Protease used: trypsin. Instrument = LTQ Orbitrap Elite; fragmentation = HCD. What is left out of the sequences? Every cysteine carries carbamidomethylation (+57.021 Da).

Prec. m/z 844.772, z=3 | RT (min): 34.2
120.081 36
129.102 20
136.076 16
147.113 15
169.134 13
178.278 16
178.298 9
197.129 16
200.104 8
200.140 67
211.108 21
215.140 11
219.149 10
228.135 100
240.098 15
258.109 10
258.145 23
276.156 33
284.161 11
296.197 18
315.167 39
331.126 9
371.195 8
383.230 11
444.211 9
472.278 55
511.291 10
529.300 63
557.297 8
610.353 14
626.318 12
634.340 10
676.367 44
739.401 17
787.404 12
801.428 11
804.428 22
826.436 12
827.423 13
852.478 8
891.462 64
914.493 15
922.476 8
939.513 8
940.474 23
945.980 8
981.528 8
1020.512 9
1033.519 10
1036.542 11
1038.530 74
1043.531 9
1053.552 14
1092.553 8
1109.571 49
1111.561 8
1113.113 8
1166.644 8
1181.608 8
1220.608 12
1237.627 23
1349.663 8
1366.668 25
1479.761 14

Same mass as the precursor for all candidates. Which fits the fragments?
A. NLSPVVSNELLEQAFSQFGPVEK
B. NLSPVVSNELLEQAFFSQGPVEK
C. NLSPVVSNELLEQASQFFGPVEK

NLSPVVSNELLEQAFSQFGPVEK, labeled A.

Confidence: confident, 99%
Peaks accounted for: 120.081 -> immonium F, 129.102 -> y1-18, 147.113 -> y1, 169.134 -> internal PV-28, 197.129 -> internal PV, 200.104 -> internal QA, 200.140 -> a2, 211.108 -> b2-17, 228.135 -> b2, 240.098 -> internal EQ-18, 258.109 -> internal EQ, 258.145 -> y2-18, 276.156 -> y2, 284.161 -> internal SPV, 296.197 -> internal PVV, 315.167 -> b3, 331.126 -> internal SNE, 371.195 -> internal LEQ, 383.230 -> internal SPVV, 444.211 -> internal SNEL, 472.278 -> y4, 511.291 -> b5, 529.300 -> y5, 610.353 -> b6, 626.318 -> internal PVVSNE, 676.367 -> y6, 787.404 -> y7-17, 804.428 -> y7, 891.462 -> y8, 940.474 -> b9, 1020.512 -> y9-18, 1036.542 -> b10-17, 1038.530 -> y9, 1053.552 -> b10, 1109.571 -> y10, 1166.644 -> b11, 1220.608 -> y11-17, 1237.627 -> y11, 1366.668 -> y12, 1479.761 -> y13